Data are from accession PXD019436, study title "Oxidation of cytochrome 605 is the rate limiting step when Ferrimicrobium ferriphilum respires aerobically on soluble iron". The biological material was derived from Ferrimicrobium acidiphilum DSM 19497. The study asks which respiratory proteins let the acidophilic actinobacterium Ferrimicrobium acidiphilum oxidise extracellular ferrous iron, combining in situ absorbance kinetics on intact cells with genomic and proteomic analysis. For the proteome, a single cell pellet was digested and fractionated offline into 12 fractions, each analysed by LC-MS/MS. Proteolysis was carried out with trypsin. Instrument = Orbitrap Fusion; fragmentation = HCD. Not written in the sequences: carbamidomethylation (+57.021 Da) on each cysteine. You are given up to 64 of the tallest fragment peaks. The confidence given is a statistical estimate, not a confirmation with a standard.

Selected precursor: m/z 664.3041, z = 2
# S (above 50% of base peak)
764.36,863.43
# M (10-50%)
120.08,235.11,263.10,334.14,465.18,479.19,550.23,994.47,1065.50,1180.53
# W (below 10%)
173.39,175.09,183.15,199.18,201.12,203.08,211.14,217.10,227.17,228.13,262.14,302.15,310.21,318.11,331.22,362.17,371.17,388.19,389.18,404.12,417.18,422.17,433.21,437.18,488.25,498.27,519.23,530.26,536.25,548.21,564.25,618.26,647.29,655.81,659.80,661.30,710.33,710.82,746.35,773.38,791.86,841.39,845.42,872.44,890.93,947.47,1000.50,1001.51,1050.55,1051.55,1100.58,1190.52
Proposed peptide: FDAMVTLAGCDK
Confidence in the match: very high, 99%
Modified residues: only the fixed ones
Calculated monoisotopic mass: 1326.5948 Da
Precursor error: -0.9 ppm
Share of listed intensity explained: 81%
Cleavages seen: 9 of 11
Protein's organism: Ferrimicrobium acidiphilum
Labelled peaks: 764.36 y7, 863.43 y8, 334.14 b3, 1065.50 y10, 263.10 b2, 994.47 y9, 550.23 y5, 479.19 y4, 120.08 imm. F, 1180.53 y11, 235.11 a2, 465.18 b4, 437.18 a4, 318.11 DAM internal, 564.25 b5, 417.18 DAMV internal, 203.08 AM internal, 422.17 y3, 536.25 a5, 647.29 b6-H2O, 262.14 y2, 175.09 AM-CO internal, 746.35 y7-H2O, 845.42 y8-H2O, 302.15 AMV internal, 404.12 AGCD internal, 201.12 VT internal